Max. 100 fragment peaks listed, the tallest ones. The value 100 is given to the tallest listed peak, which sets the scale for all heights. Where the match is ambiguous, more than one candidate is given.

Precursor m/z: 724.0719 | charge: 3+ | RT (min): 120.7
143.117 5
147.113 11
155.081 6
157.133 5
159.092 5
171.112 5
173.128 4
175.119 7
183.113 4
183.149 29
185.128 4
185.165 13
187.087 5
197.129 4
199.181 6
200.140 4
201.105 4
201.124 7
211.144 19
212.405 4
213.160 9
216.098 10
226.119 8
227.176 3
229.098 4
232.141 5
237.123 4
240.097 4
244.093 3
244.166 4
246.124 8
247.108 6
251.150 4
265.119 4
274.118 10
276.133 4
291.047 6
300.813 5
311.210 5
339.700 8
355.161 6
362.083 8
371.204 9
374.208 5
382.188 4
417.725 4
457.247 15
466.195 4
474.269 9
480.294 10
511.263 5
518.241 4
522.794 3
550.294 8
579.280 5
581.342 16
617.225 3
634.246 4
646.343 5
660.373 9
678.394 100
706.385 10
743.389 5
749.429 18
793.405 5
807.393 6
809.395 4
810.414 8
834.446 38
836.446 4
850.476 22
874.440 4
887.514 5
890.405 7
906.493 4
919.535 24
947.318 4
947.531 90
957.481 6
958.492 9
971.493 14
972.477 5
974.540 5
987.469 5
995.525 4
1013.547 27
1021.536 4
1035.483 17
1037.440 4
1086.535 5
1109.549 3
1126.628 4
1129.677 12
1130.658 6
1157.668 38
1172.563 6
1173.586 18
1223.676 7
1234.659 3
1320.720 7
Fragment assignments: 147.113 (y1); 183.149 (internal LP-CO); 185.165 (internal LV-CO); 197.129 (a2); 211.144 (internal LP); 213.160 (internal LV); 232.141 (b4-NH3²⁺); 237.123 (internal YT-CO); 247.108 (internal YT-H2O); 251.150 (internal LH); 265.119 (internal YT); 339.700 (y6²⁺); 355.161 (internal PEQ); 371.204 (y3); 374.208 (internal PIY); 417.725 (b7²⁺); 474.269 (b8²⁺); 480.294 (b4); 511.263 (internal RPEQ); 522.794 (b9²⁺); 581.342 (y5); 678.394 (y6); 706.385 (b6); 749.429 (y7); 834.446 (b7); 850.476 (y8); 919.535 (a8); 947.531 (b8); 995.525 (y9-H2O); 1013.547 (y9); 1126.628 (y10); 1129.677 (a10); 1157.668 (b10); 1223.676 (y11); 1320.720 (b11)
Best match: [-17.0265]-QLVRPEQLPIYTAPPLHSK, probability 99%
Modified residues: cyclisation to pyroglutamate on the N-terminus | Monoisotopic mass: 2169.1946 Da | Neutral mass: 2169.194 Da | Order not shown by the fragments: Q1-R4, P5-E6, P15-L16, H17-S18

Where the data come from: Organism(s): Rattus norvegicus. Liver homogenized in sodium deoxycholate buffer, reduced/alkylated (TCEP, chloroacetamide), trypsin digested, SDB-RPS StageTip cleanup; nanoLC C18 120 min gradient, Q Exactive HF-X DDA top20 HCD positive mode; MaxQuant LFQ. Sample conditions: strain: Sprague-Dawley; material: liver; treatment: disulfiram; dose: 100 mg/kg body weight; medium: standard diet; time: 12 weeks. Protein cleavage by trypsin. Fragmentation used: HCD.